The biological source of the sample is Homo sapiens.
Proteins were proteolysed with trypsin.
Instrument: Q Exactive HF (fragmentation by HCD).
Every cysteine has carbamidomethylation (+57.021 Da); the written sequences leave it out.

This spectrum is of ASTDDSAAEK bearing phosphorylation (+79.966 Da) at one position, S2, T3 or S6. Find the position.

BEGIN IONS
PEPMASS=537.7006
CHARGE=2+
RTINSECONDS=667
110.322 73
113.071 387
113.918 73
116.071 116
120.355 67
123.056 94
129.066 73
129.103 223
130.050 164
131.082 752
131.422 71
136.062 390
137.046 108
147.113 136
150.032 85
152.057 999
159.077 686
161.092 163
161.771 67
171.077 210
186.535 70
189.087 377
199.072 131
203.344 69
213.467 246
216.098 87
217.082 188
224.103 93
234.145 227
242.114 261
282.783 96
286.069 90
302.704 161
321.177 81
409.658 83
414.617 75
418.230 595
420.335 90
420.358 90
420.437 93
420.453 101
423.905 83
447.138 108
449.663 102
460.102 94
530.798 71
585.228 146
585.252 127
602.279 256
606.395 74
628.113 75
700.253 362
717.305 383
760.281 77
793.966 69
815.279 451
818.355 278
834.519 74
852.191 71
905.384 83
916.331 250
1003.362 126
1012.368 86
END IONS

Putting the modification on S6 matches y5 at 585.228, y6 at 700.253 and y7 at 815.279; putting it on T3 does not. b2 at 159.077, y6 at 700.253 and y7 at 815.279 can be matched with the modification on S6, but not with it on S2. The peptide is ASTDDS[Phospho]AAEK; the site is S6.

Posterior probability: 99%
Matched peaks:
y1-H2O: 129.103
a2: 131.082
y1: 147.113
b2: 159.077
int(ST-CO): 161.092
int(ST-H2O): 171.077
int(ST): 189.087
int(TD-H2O): 199.072
int(TD): 217.082
b3-H2O: 242.114
y4: 418.230
y8-H2O++: 449.663
y5: 585.228
y6-H3PO4: 602.279
y6: 700.253
y7-H3PO4: 717.305
y7: 815.279
y8-H3PO4: 818.355
y9-H3PO4: 905.384
y8: 916.331
y9: 1003.362